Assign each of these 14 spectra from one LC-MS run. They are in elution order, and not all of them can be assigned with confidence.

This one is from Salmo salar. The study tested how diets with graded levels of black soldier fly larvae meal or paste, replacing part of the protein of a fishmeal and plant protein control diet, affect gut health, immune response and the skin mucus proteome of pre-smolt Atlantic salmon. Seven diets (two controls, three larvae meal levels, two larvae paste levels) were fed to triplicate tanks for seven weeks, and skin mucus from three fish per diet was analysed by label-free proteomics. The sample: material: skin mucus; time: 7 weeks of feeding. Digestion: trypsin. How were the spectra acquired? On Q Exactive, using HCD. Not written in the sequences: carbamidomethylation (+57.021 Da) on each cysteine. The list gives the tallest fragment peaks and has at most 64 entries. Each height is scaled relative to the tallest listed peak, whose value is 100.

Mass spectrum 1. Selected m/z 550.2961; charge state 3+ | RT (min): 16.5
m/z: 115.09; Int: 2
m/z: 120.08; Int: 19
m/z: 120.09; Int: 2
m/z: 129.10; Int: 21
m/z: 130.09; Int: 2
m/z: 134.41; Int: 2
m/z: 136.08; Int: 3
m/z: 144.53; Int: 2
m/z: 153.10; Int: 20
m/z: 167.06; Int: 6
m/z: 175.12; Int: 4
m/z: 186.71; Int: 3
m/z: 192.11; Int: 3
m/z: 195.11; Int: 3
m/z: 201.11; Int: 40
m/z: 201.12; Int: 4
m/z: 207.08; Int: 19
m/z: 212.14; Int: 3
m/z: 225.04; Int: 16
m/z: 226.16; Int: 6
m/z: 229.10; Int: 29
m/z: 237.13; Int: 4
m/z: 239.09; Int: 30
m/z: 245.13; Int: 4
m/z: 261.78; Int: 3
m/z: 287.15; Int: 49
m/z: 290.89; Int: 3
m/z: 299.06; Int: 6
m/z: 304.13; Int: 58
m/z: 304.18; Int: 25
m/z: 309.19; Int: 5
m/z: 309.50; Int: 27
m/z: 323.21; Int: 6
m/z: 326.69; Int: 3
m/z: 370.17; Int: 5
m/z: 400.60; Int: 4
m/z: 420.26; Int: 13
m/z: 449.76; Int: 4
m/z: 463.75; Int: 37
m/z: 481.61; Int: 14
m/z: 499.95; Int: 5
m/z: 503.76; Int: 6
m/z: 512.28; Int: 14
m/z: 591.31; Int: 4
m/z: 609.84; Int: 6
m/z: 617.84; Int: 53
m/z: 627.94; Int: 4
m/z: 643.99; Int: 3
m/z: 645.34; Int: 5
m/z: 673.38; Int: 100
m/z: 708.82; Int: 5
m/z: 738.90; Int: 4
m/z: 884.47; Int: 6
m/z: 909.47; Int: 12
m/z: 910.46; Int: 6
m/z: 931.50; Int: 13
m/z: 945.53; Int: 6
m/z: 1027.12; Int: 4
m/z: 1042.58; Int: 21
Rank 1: FRPSGGAPRPPPKPMG
How sure: 90%
Alternatives: none
Calculated mass: 1647.8668 Da; Precursor mass error: -0.2 ppm; Intensity explained: 57%
Ion assignments:
207.08 → y(2)
304.13 → y(3)
304.18 → b(2)
463.75 → b(9)^2
512.28 → b(10)^2
673.38 → b(13)^2
287.15 → b(2)-NH3
192.11 → b(3)-H2O^2
909.47 → b(9)-NH3
503.76 → b(10)-NH3^2
195.11 → internal PP
201.11 → internal PM-CO
226.16 → internal PK
229.10 → internal PM
323.21 → internal PPK
370.17 → internal PSGGA
420.26 → internal PPPK
120.08 → imm F

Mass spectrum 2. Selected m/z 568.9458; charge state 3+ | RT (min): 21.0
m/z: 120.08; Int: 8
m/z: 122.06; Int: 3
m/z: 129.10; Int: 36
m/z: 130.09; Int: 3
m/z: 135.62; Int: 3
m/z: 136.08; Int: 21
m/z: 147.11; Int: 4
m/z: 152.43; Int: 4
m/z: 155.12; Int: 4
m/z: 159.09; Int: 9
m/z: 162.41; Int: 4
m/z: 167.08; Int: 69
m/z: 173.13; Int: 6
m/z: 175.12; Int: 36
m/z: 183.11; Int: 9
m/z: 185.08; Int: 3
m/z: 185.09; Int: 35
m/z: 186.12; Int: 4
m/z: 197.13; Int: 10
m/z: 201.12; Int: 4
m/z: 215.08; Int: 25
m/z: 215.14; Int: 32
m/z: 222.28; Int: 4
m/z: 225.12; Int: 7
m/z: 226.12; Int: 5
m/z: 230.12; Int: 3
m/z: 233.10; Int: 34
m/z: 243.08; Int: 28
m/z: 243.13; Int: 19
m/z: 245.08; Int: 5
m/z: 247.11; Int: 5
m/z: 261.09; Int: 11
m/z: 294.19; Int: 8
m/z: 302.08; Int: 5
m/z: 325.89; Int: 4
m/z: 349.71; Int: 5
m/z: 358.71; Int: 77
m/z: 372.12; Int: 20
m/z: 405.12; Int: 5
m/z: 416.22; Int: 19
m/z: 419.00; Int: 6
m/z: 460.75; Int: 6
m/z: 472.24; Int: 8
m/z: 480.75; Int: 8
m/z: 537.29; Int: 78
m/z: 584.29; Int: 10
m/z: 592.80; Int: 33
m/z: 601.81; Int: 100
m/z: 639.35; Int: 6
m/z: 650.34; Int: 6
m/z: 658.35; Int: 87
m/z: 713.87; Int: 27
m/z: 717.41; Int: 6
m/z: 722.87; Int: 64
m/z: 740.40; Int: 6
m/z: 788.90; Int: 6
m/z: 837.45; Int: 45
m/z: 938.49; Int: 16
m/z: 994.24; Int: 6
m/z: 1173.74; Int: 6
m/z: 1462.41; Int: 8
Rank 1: EMELELEDERKQR
How sure: 99%
Alternatives: none
Calculated mass: 1703.8148 Da; Precursor mass error: +0.4 ppm; Intensity explained: 62%
Ion assignments:
175.12 → y(1)
294.19 → y(4)^2
358.71 → y(5)^2
416.22 → y(6)^2
480.75 → y(7)^2
537.29 → y(8)^2
601.81 → y(9)^2
658.35 → y(10)^2
722.87 → y(11)^2
261.09 → b(2)
349.71 → y(5)-H2O^2
592.80 → y(9)-H2O^2
713.87 → y(11)-H2O^2
243.08 → b(2)-H2O
372.12 → b(3)-H2O
233.10 → a(2)
215.14 → internal EL-CO
225.12 → internal EL-H2O
243.13 → internal EL
245.08 → internal ED

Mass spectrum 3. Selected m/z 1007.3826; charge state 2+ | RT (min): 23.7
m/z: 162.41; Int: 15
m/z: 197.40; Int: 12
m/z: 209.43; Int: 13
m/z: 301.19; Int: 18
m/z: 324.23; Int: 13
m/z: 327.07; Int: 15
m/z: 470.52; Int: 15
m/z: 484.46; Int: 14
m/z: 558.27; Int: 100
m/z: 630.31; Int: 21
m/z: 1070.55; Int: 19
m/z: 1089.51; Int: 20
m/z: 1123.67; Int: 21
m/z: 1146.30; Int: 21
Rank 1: CSCNSGEMACEVAPCGPK
How sure: 60%
Alternatives: none
Ion assignments:
301.19 → y(3)
558.27 → y(5)

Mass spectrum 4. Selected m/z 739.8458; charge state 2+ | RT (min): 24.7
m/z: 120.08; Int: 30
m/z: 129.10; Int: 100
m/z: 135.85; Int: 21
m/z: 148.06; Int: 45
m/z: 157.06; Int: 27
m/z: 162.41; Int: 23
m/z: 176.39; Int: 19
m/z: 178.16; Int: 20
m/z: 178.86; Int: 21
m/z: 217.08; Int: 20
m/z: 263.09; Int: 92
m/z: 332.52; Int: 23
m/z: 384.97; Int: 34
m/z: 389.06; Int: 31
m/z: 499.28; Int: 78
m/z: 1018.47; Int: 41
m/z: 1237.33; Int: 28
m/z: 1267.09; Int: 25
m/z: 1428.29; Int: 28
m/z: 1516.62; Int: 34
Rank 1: DGKVVSESSEVVDE
How sure: 90%
Alternatives: none
Calculated mass: 1477.6784 Da; Precursor mass error: -0.9 ppm; Intensity explained: 35%
Ion assignments:
148.06 → y(1)
263.09 → y(2)
499.28 → b(5)
1018.47 → b(10)

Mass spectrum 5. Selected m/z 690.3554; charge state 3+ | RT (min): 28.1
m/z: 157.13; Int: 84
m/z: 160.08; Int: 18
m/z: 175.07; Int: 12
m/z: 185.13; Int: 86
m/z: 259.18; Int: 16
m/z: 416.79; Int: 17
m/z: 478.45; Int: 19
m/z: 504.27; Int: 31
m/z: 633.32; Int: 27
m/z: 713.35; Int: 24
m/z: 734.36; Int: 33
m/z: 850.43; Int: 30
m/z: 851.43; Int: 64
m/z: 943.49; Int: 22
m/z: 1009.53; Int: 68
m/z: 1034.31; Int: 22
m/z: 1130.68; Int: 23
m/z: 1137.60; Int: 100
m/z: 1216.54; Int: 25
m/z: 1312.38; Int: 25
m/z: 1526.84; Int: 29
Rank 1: LAGQSSSSTIQFKTEELSR
How sure: 90%
Alternatives: none
Calculated mass: 2068.0437 Da; Precursor mass error: +0.3 ppm; Intensity explained: 61%
Ion assignments:
504.27 → y(4)
633.32 → y(5)
734.36 → y(6)
1009.53 → y(8)
1137.60 → y(9)
850.43 → y(15)^2
185.13 → b(2)
157.13 → a(2)
175.07 → internal SS

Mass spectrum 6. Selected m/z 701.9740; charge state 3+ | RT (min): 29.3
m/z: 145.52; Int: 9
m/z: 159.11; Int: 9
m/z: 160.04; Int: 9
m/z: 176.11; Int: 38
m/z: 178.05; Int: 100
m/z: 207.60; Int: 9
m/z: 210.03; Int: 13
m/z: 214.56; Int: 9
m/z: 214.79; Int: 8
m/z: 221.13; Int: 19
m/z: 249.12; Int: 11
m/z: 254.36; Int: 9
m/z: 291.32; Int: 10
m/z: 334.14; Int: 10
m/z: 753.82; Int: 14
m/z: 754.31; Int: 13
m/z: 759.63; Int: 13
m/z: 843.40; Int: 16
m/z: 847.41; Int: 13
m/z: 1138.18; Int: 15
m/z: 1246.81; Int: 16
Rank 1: FTYSVTEDGCTSHTGAWGK
How sure: 60%
Alternatives: none
Ion assignments:
843.40 → y(8)
753.82 → y(14)^2
249.12 → b(2)
221.13 → a(2)

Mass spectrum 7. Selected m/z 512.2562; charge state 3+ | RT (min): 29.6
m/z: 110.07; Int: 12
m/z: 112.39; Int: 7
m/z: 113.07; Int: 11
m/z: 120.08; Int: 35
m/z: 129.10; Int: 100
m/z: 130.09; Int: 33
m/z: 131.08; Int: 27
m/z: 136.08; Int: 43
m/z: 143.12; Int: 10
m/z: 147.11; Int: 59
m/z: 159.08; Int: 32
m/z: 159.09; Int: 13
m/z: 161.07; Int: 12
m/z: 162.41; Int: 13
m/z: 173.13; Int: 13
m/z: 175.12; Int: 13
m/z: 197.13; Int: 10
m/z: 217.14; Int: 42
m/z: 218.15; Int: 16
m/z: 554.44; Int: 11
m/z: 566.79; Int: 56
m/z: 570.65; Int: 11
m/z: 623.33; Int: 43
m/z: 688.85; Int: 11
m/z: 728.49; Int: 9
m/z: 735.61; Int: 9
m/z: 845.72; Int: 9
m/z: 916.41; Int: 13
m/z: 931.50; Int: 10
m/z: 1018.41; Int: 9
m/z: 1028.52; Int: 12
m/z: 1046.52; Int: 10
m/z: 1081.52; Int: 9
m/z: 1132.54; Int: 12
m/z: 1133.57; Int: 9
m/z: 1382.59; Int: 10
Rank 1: TGMLSDVDRLDNAK
How sure: 90%
Alternatives: none
Calculated mass: 1533.7457 Da; Precursor mass error: +0.7 ppm; Intensity explained: 52%
Ion assignments:
147.11 → y(1)
218.15 → y(2)
1132.54 → y(10)
566.79 → y(10)^2
623.33 → y(11)^2
688.85 → y(12)^2
159.08 → b(2)
129.10 → y(1)-H2O
130.09 → y(1)-NH3
131.08 → a(2)

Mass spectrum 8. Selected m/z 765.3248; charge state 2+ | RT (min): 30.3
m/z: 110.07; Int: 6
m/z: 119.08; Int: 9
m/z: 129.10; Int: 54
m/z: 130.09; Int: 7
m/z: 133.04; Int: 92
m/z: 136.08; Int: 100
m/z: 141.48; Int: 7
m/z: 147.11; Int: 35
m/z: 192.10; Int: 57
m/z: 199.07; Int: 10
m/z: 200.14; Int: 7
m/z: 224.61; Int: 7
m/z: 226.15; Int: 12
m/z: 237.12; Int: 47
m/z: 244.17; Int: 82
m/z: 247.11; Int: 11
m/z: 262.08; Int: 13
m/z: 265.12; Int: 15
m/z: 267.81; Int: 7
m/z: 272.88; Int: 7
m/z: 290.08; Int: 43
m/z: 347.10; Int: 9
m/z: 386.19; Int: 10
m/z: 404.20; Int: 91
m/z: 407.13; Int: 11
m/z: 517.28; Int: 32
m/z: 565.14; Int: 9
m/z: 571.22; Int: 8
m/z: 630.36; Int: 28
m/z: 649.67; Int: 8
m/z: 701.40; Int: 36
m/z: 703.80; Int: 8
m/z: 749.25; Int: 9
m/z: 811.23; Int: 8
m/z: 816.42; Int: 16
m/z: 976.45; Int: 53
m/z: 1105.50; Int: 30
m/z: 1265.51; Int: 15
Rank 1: YTCECDALLCPK
How sure: 99%
Alternatives: none
Calculated mass: 1528.6360 Da; Precursor mass error: -0.6 ppm; Intensity explained: 85%
Ion assignments:
147.11 → y(1)
244.17 → y(2)
404.20 → y(3)
517.28 → y(4)
630.36 → y(5)
701.40 → y(6)
816.42 → y(7)
976.45 → y(8)
1105.50 → y(9)
1265.51 → y(10)
265.12 → b(2)
129.10 → y(1)-H2O
130.09 → y(1)-NH3
226.15 → y(2)-H2O
386.19 → y(3)-H2O
247.11 → b(2)-H2O
407.13 → b(3)-H2O
811.23 → b(6)-H2O
237.12 → a(2)
262.08 → internal TC
290.08 → internal CE
347.10 → internal CDA
565.14 → internal CECD
133.04 → imm C(cam)
136.08 → imm Y

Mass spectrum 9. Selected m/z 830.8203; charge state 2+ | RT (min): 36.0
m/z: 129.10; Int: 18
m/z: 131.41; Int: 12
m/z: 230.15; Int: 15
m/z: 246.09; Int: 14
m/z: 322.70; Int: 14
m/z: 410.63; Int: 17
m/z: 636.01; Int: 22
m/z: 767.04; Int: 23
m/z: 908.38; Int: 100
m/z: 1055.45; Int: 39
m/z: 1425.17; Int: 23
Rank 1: MGGMDNFGGMNNMER
How sure: 60%
Alternatives: none
Ion assignments:
908.38 → y(8)
1055.45 → y(9)
246.09 → b(3)

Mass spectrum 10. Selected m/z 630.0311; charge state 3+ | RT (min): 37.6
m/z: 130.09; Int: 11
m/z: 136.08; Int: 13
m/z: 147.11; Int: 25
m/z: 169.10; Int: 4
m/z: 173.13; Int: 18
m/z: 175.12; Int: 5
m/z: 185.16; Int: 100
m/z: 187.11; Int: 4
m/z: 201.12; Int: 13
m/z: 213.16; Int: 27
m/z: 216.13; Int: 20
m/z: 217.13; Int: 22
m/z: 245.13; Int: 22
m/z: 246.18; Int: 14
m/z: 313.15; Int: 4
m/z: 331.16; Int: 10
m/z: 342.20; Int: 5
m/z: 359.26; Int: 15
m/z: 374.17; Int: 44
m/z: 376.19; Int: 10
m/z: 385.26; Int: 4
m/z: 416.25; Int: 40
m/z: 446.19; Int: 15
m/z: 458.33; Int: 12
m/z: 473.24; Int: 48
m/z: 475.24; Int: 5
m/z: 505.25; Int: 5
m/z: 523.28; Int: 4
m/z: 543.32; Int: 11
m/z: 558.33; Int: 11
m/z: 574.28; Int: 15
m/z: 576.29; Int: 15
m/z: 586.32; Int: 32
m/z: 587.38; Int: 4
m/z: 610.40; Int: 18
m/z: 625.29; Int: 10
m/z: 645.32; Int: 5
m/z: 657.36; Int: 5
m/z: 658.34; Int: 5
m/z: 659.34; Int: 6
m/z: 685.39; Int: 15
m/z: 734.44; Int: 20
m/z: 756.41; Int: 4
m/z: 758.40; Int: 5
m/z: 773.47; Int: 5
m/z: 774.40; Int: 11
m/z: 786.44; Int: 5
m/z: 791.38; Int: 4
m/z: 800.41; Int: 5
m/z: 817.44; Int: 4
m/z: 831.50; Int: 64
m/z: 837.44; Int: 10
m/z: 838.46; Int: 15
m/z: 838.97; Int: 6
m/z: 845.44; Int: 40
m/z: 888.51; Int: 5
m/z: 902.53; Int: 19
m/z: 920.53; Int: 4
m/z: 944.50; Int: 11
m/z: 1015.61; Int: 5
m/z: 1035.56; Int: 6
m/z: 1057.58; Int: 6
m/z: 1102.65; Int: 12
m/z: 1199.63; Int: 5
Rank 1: LVSKDDKSLAPFEVLVK
How sure: 99%
Alternatives: none
Calculated mass: 1887.0717 Da; Precursor mass error: -0.1 ppm; Intensity explained: 74%
Ion assignments:
147.11 → y(1)
246.18 → y(2)
359.26 → y(3)
458.33 → y(4)
587.38 → y(5)
734.44 → y(6)
831.50 → y(7)
416.25 → y(7)^2
902.53 → y(8)
1015.61 → y(9)
1102.65 → y(10)
838.46 → y(15)^2
213.16 → b(2)
543.32 → b(5)
658.34 → b(6)
786.44 → b(7)
1057.58 → b(10)
130.09 → y(1)-NH3
756.41 → b(14)-H2O^2
185.16 → a(2)
169.10 → internal AP
173.13 → internal SL-CO
187.11 → internal VS
201.12 → internal SL
216.13 → internal SK
217.13 → internal PF-CO
245.13 → internal PF
313.15 → internal SKD-H2O
331.16 → internal SKD
342.20 → internal EVL
374.17 → internal PFE
376.19 → internal FEV
446.19 → internal SKDD
473.24 → internal PFEV
586.32 → internal PFEVL
685.39 → internal PFEVLV

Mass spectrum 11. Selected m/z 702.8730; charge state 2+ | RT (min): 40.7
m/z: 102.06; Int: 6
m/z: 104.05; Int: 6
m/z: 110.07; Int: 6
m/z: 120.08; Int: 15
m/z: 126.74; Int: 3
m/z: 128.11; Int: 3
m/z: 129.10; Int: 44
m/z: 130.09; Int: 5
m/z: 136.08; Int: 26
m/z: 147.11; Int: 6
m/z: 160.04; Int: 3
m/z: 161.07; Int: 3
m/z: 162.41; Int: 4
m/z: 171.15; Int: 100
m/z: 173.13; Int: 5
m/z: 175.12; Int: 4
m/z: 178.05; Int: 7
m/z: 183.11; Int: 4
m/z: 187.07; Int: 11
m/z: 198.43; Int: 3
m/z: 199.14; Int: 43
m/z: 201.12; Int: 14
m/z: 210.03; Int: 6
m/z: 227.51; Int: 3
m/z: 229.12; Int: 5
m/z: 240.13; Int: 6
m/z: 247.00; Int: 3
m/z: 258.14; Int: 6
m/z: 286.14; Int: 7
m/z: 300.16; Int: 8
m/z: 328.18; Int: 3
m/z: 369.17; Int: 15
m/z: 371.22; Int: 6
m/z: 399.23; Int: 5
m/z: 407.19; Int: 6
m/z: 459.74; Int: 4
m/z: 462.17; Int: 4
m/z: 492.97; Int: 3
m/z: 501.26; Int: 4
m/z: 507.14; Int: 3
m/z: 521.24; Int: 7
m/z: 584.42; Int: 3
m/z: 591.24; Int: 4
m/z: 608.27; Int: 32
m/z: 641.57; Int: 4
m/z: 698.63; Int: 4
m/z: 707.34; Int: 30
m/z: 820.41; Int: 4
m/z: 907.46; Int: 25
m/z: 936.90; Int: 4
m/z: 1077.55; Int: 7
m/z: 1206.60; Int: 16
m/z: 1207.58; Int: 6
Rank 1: VVEGLSIVSNMEK
How sure: 99%
Alternatives: none
Calculated mass: 1403.7330 Da; Precursor mass error: -1.1 ppm; Intensity explained: 72%
Ion assignments:
147.11 → y(1)
407.19 → y(3)
521.24 → y(4)
608.27 → y(5)
707.34 → y(6)
820.41 → y(7)
907.46 → y(8)
1077.55 → y(10)
1206.60 → y(11)
199.14 → b(2)
328.18 → b(3)
129.10 → y(1)-H2O
130.09 → y(1)-NH3
258.14 → y(2)-H2O
591.24 → y(5)-NH3
171.15 → a(2)
173.13 → internal LS-CO
183.11 → internal LS-H2O
187.07 → internal EG
201.12 → internal LS
229.12 → internal VE
286.14 → internal VEG
300.16 → internal EGL
462.17 → internal SNME
102.06 → imm E
104.05 → imm M

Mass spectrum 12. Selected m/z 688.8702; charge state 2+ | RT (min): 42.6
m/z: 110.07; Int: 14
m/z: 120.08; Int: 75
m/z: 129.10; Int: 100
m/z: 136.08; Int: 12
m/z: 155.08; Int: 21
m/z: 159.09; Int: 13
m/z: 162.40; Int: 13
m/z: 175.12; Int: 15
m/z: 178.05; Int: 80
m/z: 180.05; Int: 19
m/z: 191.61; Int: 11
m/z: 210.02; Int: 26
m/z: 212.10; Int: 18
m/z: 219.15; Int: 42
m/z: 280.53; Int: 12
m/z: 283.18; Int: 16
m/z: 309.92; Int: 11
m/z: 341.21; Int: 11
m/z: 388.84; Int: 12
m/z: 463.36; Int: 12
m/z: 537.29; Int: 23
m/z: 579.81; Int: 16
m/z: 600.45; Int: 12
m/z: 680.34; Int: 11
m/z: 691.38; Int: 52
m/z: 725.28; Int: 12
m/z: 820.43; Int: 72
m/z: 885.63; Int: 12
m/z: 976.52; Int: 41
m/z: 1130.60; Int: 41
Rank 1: VFGPGVEGQALFR
How sure: 99%
Alternatives: none
Calculated mass: 1375.7248 Da; Precursor mass error: +0.7 ppm; Intensity explained: 49%
Ion assignments:
175.12 → y(1)
691.38 → y(6)
820.43 → y(7)
976.52 → y(9)
537.29 → y(10)^2
1130.60 → y(11)
219.15 → a(2)
155.08 → internal GP
212.10 → internal GPG
120.08 → imm F

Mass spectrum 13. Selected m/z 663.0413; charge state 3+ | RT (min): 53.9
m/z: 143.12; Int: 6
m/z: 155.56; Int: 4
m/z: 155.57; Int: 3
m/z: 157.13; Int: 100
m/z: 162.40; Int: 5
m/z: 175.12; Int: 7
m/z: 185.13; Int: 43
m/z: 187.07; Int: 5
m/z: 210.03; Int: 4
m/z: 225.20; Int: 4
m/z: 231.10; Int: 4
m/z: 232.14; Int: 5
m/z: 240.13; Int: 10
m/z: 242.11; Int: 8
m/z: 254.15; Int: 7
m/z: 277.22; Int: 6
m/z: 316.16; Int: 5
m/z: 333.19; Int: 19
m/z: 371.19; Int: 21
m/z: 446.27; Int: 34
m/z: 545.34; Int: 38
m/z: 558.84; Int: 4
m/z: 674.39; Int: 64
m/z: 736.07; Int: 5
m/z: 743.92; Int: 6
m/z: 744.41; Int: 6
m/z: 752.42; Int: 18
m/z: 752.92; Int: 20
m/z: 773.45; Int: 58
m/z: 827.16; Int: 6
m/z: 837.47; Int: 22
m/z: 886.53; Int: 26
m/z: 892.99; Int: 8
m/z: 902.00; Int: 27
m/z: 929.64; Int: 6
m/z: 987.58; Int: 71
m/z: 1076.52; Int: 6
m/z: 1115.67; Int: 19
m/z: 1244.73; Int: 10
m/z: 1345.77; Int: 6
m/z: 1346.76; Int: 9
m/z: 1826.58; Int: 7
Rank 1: AIEGIGTTEKTLVEVLTGR
How sure: 99%
Alternatives: none
Calculated mass: 1986.0997 Da; Precursor mass error: +1.2 ppm; Intensity explained: 82%
Ion assignments:
175.12 → y(1)
232.14 → y(2)
333.19 → y(3)
446.27 → y(4)
545.34 → y(5)
674.39 → y(6)
773.45 → y(7)
886.53 → y(8)
987.58 → y(9)
1115.67 → y(10)
1244.73 → y(11)
1345.77 → y(12)
752.42 → y(14)^2
837.47 → y(16)^2
902.00 → y(17)^2
185.13 → b(2)
371.19 → b(4)
316.16 → y(3)-NH3
892.99 → y(17)-H2O^2
157.13 → a(2)
187.07 → internal EG
231.10 → internal TE

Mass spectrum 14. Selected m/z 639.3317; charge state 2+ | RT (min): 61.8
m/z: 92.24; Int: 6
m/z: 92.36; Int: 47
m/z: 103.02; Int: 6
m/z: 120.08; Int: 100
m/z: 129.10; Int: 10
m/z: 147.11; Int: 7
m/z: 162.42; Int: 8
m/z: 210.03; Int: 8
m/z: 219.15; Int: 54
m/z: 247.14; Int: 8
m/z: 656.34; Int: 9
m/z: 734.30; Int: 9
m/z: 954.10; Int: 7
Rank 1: FVFDIFQFSK
How sure: 90%
Alternatives: none
Calculated mass: 1276.6492 Da; Precursor mass error: -0.3 ppm; Intensity explained: 68%
Ion assignments:
147.11 → y(1)
656.34 → y(5)
247.14 → b(2)
129.10 → y(1)-H2O
219.15 → a(2)
120.08 → imm F